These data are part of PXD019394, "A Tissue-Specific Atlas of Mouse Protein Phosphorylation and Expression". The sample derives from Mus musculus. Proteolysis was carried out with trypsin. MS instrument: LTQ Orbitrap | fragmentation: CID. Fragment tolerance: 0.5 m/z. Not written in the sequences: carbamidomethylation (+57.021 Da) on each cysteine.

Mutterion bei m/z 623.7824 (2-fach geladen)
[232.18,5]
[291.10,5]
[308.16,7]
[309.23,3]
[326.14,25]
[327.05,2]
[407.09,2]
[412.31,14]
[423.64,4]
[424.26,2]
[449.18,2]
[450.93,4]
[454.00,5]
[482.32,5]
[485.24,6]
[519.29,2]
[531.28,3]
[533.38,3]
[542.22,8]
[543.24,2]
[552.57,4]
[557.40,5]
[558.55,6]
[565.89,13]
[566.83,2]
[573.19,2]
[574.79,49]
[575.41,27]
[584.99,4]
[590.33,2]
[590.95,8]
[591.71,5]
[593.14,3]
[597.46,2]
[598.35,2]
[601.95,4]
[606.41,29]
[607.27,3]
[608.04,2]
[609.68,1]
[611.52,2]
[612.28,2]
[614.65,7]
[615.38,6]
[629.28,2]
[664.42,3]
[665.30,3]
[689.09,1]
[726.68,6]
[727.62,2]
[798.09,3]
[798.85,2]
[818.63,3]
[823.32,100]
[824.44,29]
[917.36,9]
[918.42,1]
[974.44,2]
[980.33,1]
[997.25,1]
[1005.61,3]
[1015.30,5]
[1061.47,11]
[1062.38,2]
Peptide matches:
- GQGT[+79.9663]PPSGPGVGR (prob. 99%)
Mods: phosphorylation on T4; Chemical formula: C48H80N17O20P; Calculated monoisotopic mass: 1245.5503 Da; Share of listed intensity explained: 57%; Bonds covered: 5 of 12; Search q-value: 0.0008; Observed mass: 1245.550 Da
Fragment assignments: 823.32 (y9+) | 574.79 (prec-H3PO4++) | 824.44 (y9+ M+1) | 326.14 (b4-H3PO4+) | 412.31 (y9++) | 1061.47 (y11+) | 917.36 (b11-H3PO4+) | 542.22 (y6+) | 485.24 (y5+) | 1015.30 (b11+) | 232.18 (y2+) | 531.28 (y11++) | 664.42 (b8-H3PO4+) | 612.28 (y7-NH3+) | 1062.38 (y11+ M+1) | 543.24 (y6+ M+1) | 974.44 (b12-H3PO4+) | 918.42 (b11-H3PO4+ M+1)